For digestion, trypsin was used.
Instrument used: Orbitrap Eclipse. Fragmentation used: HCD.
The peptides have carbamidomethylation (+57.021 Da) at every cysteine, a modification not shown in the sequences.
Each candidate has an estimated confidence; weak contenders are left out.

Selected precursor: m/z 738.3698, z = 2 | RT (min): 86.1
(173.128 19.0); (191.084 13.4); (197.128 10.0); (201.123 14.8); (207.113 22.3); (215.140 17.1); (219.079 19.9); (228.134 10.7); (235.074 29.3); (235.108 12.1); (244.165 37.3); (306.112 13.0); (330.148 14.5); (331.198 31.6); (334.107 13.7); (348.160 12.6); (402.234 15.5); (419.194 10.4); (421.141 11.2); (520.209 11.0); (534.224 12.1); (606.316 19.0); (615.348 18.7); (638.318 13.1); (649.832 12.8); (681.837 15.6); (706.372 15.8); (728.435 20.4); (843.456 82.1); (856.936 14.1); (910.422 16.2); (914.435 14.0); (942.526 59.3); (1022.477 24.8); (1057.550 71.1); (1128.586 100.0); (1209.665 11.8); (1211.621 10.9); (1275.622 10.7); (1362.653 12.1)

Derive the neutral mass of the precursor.
1474.725 Da, calculated as (m/z − 1.00728) × 2.

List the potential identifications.
ISM(ox)ADVDLNVASPK
Assignment confidence: near certain, 99%

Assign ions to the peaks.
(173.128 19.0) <a(2)>; (191.084 13.4) <M(ox)A-CO internal>; (197.128 10.0) <unassigned>; (201.123 14.8) <b(2)>; (207.113 22.3) <unassigned>; (215.140 17.1) <unassigned>; (219.079 19.9) <M(ox)A internal>; (228.134 10.7) <LN internal>; (235.074 29.3) <SM(ox) internal>; (235.108 12.1) <unassigned>; (244.165 37.3) <y(2)>; (306.112 13.0) <SM(ox)A internal>; (330.148 14.5) <b(3)-H2O>; (331.198 31.6) <y(3)>; (334.107 13.7) <M(ox)AD internal>; (348.160 12.6) <b(3)>; (402.234 15.5) <y(4)>; (419.194 10.4) <b(4)>; (421.141 11.2) <SM(ox)AD internal>; (520.209 11.0) <unassigned>; (534.224 12.1) <b(5)>; (606.316 19.0) <y(12)-CH4SO++>; (615.348 18.7) <y(6)>; (638.318 13.1) <y(12)++>; (649.832 12.8) <y(13)-CH4SO++>; (681.837 15.6) <y(13)++>; (706.372 15.8) <prec-CH4SO++>; (728.435 20.4) <y(7)>; (843.456 82.1) <y(8)>; (856.936 14.1) <unassigned>; (910.422 16.2) <unassigned>; (914.435 14.0) <unassigned>; (942.526 59.3) <y(9)>; (1022.477 24.8) <unassigned>; (1057.550 71.1) <y(10)>; (1128.586 100.0) <y(11)>; (1209.665 11.8) <unassigned>; (1211.621 10.9) <y(12)-CH4SO>; (1275.622 10.7) <y(12)>; (1362.653 12.1) <y(13)>

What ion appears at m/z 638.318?
The identity of the m/z 638.318 peak is y(12)++: the last 12 residues (MADVDLNVASPK), charge 2+.

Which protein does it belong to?
Neuroblast differentiation-associated protein AHNAK isoform X20 (Ahnak, A0A9J7GVT0), residues 571 to 584; number of other genes with the same peptide: 1.

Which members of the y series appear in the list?
y2, y3, y4, y6, y7, y8, y9, y10, y11, y12 and y13.

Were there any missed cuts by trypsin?
No site was missed.